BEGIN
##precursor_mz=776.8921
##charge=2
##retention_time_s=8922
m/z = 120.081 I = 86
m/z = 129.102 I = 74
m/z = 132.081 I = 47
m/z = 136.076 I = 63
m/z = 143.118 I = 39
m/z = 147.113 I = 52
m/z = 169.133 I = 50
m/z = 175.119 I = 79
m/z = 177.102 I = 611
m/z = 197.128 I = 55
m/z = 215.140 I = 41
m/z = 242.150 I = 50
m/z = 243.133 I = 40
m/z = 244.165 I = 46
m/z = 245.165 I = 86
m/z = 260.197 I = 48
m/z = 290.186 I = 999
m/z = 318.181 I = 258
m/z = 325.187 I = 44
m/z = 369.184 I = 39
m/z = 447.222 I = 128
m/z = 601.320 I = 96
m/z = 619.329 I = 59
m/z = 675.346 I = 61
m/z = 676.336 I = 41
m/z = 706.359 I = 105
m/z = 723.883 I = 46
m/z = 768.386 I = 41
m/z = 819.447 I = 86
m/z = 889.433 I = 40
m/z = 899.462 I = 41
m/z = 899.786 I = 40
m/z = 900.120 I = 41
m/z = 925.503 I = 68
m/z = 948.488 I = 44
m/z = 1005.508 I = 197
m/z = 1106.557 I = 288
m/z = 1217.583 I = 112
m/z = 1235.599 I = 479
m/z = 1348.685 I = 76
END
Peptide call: [Carbamidomethyl]-FLETGELSTEELK
Probability correct: 0.80
Fragment assignments: 120.081 = Imm-F, 129.102 = y(1)-H2O, 147.113 = y(1), 177.102 = a(1), 215.140 = internal LE-CO, 243.133 = internal LE, 260.197 = y(2), 290.186 = a(2), 318.181 = b(2), 447.222 = b(3), 601.320 = y(5)-H2O, 619.329 = y(5), 706.359 = y(6), 819.447 = y(7), 948.488 = y(8), 1005.508 = y(9), 1106.557 = y(10), 1217.583 = y(11)-H2O, 1235.599 = y(11), 1348.685 = y(12)

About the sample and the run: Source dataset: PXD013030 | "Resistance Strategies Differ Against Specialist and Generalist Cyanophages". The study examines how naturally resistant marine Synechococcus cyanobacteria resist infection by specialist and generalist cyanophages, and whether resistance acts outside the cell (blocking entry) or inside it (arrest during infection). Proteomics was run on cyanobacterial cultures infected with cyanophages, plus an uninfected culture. Conditions of this sample: organism: Synechococcus; treatment: uninfected. Digestion protease: trypsin. Instrument: Q Exactive; fragmentation: HCD.